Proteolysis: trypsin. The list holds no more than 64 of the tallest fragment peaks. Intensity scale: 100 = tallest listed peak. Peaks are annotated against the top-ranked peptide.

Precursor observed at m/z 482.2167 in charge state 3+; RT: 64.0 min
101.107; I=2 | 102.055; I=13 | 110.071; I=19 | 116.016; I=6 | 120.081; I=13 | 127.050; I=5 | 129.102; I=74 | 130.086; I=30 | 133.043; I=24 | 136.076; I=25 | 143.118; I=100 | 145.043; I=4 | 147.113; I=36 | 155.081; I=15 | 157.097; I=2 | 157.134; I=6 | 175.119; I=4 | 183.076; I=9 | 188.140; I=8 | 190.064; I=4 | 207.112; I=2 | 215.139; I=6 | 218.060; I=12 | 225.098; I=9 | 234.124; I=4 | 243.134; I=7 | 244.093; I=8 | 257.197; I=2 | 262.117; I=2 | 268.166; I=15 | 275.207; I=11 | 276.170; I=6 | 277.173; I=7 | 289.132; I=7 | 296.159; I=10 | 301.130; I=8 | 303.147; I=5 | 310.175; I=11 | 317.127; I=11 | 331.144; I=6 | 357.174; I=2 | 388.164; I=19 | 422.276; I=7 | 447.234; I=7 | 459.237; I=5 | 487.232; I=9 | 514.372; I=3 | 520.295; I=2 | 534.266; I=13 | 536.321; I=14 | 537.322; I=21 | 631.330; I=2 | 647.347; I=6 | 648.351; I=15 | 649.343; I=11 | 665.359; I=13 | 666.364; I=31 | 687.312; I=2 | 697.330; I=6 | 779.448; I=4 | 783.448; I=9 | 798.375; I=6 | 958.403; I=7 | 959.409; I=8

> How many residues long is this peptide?
11 residues long.

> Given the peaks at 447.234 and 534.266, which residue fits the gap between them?
gap=87.032; residue=serine (S); residue mass=87.032

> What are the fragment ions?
[(147.113, "y(1) +K"), (310.175, "y(2) +Y"), (447.234, "y(3) +H"), (534.266, "y(4) +S"), (697.330, "y(5) +Y"), (798.375, "y(6) +T"), (958.403, "y(7) +C[+57.0215]"), (331.144, "b(2) +[+57.0215]-IC[+57.0215]"), (388.164, "b(3) +G"), (487.232, "b(4) +V"), (129.102, "y(1)-H2O"), (130.086, "y(1)-NH3"), (143.118, "a(1)"), (303.147, "a(2)"), (459.237, "a(4)"), (317.127, "int C[+57.0215]GV"), (101.107, "K immonium"), (110.071, "H immonium"), (133.043, "C(cam) immonium"), (136.076, "Y immonium"), (959.409, "y(7) 13C")]

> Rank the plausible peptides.
[+57.0215]-IC[+57.0215]GVC[+57.0215]TYSHYK (90%)